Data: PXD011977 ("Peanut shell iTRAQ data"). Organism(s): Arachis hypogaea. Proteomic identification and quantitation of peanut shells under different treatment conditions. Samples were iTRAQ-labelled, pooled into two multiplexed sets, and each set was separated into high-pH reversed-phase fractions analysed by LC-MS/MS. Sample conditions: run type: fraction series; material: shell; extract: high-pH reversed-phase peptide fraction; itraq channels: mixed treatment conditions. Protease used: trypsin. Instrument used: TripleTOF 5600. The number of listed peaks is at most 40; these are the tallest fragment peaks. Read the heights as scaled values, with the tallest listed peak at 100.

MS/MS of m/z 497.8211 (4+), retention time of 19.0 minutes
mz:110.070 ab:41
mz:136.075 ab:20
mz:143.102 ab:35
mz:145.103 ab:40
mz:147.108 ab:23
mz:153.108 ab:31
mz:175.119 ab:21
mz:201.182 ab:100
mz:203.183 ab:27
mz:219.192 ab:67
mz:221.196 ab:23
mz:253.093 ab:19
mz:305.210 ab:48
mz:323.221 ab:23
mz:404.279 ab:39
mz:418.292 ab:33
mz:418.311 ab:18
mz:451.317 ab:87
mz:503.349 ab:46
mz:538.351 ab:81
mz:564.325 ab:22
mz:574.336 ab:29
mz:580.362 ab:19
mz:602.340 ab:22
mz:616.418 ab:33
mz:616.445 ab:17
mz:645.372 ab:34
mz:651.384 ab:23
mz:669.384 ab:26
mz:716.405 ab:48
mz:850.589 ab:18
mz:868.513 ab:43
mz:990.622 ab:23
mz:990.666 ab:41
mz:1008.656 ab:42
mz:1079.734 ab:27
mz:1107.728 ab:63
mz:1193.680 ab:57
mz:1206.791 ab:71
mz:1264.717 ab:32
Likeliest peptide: [iTRAQ8plex]-IK[iTRAQ8plex]GTVVLMSK[iTRAQ8plex] 99%
Molecular formula: C69[13C]21H162N21[15N]3O22S
Mass error: -4.0 ppm
Backbone bonds with an ion: 8 of 9
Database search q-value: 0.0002
Measured neutral mass: 1987.255 Da
Residues the ladder does not order: G3-T4
Assignments:
m/z 451.317: y1
m/z 538.351: y2
m/z 1206.791: b6
m/z 1107.728: b5
m/z 305.210: cleaved tag
m/z 1008.656: b4
m/z 418.292: b1
m/z 1079.734: a5
m/z 669.384: y3
m/z 850.589: b2